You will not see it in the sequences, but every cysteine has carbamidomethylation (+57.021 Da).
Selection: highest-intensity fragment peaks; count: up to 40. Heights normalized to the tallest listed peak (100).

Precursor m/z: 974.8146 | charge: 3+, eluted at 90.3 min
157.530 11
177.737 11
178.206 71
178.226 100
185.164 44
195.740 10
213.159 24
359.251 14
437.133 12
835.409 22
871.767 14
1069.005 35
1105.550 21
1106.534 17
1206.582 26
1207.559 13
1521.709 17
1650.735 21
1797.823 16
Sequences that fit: {"IVASTLSNPELFEEWTGNVK(+114.04)TMADR": "90%"}
Calculated monoisotopic mass: 2921.4229 Da
Mass error: -0.3 ppm
Share of listed intensity explained: 41%
Cleavages seen: 7 of 24
Source protein: Aspartate aminotransferase, cytoplasmic (GOT1, P17174)
Location: 306-330
Precursor neutral mass: 2921.422 Da
Order not shown by the fragments: I1-V2, A3-N8, P9-L11, F12-E13, E14-W15, G17-V19, K20-R25
Peak annotations: 185.164 a2 | 213.159 b2 | 835.409 y6 | 1069.005 y17 2+ | 1105.550 y9 | 1206.582 y10 | 1521.709 y12 | 1797.823 y14

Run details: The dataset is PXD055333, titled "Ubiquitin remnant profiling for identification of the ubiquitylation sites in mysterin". The sample material stems from Homo sapiens. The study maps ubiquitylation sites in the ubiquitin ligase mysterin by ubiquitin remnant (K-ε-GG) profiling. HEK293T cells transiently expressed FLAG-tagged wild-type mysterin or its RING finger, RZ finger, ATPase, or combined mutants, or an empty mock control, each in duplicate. enzyme=trypsin. For these measurements the instrument was Orbitrap Fusion Lumos and fragmentation was done by HCD.